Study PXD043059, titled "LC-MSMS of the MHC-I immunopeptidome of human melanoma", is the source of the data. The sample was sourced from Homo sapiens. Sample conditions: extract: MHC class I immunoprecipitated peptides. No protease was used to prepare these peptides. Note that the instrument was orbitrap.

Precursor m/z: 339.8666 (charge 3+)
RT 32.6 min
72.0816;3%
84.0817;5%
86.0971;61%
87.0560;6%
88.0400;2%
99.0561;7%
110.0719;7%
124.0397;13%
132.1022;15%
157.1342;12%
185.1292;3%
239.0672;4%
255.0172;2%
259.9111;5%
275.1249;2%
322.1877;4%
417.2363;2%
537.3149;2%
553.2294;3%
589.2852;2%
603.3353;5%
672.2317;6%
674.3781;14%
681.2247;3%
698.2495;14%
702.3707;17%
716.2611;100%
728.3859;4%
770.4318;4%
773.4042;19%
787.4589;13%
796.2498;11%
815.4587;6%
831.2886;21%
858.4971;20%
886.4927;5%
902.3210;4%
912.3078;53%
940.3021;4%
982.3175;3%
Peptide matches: {"ALHHKDIAL": "firm, 99%"}
PTMs: none
Chemical formula: C46H76N14O12
Precursor mass error: +1.2 ppm
Intensity explained: 38%
Cleavages seen: 5 of 8
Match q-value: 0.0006
Species: Homo sapiens
Peak annotations:
* 86.10 = Imm-L/I
* 858.50 = a8
* 702.37 = b6
* 132.10 = y1
* 674.38 = a6
* 787.46 = a7
* 157.13 = a2
* 110.07 = Imm-H
* 815.46 = b7
* 886.49 = b8
* 84.08 = Imm-K-NH3
* 322.19 = b3
* 185.13 = b2
* 88.04 = Imm-D
* 417.24 = y7++